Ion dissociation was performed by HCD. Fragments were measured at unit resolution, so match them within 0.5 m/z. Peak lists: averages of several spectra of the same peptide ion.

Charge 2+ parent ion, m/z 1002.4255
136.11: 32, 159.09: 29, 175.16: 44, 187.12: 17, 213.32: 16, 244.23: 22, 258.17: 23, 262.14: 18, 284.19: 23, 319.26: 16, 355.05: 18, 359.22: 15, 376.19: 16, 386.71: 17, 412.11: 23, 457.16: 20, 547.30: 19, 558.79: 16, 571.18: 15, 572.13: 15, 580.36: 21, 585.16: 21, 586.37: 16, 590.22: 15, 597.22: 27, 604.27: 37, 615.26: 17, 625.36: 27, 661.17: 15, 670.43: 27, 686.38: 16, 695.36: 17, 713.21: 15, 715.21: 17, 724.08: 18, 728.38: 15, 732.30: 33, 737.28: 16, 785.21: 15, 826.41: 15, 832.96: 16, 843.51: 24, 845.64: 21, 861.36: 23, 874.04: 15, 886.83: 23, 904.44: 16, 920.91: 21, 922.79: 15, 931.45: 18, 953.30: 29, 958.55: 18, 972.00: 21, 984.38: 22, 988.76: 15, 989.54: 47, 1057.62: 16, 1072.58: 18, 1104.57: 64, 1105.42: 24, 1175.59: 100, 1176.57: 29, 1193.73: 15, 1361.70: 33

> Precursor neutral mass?
Using (m/z − 1.00728) × 2, the mass is 2002.836 Da.

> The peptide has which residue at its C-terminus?
R, that is, arginine.

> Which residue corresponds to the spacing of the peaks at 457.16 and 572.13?
Here the gap is 114.97, a match for aspartate (D) with its residue mass of 115.03.

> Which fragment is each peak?
175.16: y1+; 262.14: y2+; 319.26: y3+; 376.19: y4+; 547.30: y6+; 604.27: y7+; 732.30: y8+; 861.36: y9+; 989.54: y10+; 1104.57: y11+; 1175.59: y12+; 1361.70: y13+; 457.16: b6+; 572.13: b7+; 244.23: y2-H2O+; 359.22: y4-NH3+; 843.51: y9-H2O+; 625.36: b8-H2O+; 615.26: a8+; 159.09: Imm-W; 1105.42: y11+ 13C; 1176.57: y12+ 13C

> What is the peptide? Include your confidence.
GGVGEGDAWADQEQGNGGGSR (0.99)